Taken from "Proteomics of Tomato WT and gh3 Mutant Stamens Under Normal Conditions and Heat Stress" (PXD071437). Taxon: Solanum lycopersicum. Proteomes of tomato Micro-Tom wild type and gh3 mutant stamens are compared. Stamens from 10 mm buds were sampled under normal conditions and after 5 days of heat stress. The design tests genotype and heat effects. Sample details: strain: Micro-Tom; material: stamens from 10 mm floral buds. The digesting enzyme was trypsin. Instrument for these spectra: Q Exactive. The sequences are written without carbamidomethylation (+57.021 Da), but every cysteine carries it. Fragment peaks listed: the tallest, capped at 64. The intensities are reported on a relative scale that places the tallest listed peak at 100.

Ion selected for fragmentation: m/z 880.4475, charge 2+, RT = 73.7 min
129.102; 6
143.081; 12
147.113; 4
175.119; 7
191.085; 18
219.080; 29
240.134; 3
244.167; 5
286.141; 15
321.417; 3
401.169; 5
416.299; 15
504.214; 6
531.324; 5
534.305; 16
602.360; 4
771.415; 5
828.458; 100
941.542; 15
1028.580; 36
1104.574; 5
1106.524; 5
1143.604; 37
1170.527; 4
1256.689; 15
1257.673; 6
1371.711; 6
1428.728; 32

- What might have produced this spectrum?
  1. SMIGDLDSLPEADKIR [99%]

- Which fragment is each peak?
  [(175.119, "y1"), (416.299, "y3"), (531.324, "y4"), (602.360, "y5"), (828.458, "y7"), (941.542, "y8"), (1028.580, "y9"), (1143.604, "y10"), (1256.689, "y11"), (1371.711, "y12"), (1428.728, "y13"), (771.415, "y14++"), (219.080, "b2"), (504.214, "b5"), (191.085, "a2"), (286.141, "internal IGD"), (401.169, "internal GDLD")]

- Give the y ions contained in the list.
  y1, y3, y4, y5, y7, y8, y9, y10, y11, y12, y13 and y14.

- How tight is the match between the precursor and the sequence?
  Against the calculated m/z of 880.4484, the error is -1.0 ppm.

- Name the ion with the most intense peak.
  The annotation at m/z 828.458 is y7, which stands for the last 7 residues (PEADKIR), charge 1+.

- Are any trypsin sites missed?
  1: after K14.